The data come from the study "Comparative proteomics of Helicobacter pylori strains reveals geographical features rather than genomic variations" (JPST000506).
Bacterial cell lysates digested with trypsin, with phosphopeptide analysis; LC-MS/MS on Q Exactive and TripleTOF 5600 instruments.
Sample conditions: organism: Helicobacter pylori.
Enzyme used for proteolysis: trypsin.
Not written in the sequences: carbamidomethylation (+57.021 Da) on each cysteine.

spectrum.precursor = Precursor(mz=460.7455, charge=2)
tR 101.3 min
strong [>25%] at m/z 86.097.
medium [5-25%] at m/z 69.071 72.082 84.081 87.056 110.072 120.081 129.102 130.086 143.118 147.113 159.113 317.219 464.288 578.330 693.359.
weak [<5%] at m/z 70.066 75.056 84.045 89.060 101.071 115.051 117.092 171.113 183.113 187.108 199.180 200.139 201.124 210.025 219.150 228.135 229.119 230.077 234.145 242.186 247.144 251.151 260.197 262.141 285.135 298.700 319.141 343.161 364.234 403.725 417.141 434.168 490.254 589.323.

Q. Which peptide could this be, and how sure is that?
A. GGIDNFGLK (confidence 99%)

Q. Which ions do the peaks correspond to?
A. {"immonium L/I": 86.10, "y1-H2O": 129.10, "y1": 147.11, "int GI-CO": 143.12, "y6": 693.36, "immonium K-NH3": 84.08, "y3": 317.22, "a2": 87.06, "immonium F": 120.08, "y1-NH3": 130.09, "y5": 578.33, "y4": 464.29, "int DNFG": 434.17, "b2": 115.05, "y2": 260.20, "int ID": 229.12, "int ID-CO": 201.12, "int DN": 230.08, "b3": 228.14, "y7^2": 403.73, "int NFG": 319.14, "int GI": 171.11, "a3": 200.14, "b4": 343.16, "y2-H2O": 242.19}

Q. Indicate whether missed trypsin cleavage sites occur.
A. No, none.